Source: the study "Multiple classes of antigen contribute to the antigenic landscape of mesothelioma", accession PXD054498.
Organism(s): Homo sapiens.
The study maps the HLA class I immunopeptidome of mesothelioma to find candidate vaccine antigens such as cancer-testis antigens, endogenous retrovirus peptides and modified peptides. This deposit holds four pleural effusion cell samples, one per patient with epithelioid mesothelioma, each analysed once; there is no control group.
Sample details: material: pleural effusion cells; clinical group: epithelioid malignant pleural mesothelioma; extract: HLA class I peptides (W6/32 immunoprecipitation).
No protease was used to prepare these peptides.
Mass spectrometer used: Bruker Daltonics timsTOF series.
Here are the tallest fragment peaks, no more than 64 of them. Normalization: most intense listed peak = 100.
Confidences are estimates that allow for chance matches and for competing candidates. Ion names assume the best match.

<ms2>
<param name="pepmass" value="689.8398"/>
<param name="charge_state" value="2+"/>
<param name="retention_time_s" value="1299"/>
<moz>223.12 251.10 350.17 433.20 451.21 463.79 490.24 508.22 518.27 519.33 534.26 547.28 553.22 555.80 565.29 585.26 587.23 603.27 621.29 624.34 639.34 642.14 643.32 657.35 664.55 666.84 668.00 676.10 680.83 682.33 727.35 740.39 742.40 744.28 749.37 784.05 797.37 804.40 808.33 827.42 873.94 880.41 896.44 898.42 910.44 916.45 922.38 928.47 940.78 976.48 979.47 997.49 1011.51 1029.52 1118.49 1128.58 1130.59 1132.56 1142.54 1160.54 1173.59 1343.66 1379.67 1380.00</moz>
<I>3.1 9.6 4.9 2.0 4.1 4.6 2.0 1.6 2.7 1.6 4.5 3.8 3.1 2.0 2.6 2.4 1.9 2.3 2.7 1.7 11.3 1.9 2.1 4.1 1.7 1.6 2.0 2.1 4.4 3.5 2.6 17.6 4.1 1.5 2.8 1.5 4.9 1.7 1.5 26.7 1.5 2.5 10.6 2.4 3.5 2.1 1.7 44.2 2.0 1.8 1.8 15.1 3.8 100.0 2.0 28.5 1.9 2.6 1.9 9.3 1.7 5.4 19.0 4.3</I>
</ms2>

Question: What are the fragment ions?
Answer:
  639.34 y5
  740.39 y6
  827.42 y7
  928.47 y8
  1029.52 y9
  1128.58 y10
  251.10 b2
  350.17 b3
  451.21 b4
  896.44 b8
  997.49 b9
  1160.54 b10
  910.44 y8-H2O
  1011.51 y9-H2O
  555.80 y10-H2O++
  433.20 b4-H2O
  534.26 b5-H2O
  621.29 b6-H2O
  979.47 b9-H2O
  490.24 b9-H2O++
  1142.54 b10-H2O
  1132.56 a10
  680.83 parent-H2O++

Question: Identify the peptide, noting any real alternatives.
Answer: SYVTTSTRTYSL
Est. probability: 99%

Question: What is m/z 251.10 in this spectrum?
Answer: The peak at m/z 251.10 comes from b2, that is, the first 2 residues (SY), charge 1+.

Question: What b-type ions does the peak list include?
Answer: b2, b3, b4, b8, b9 and b10.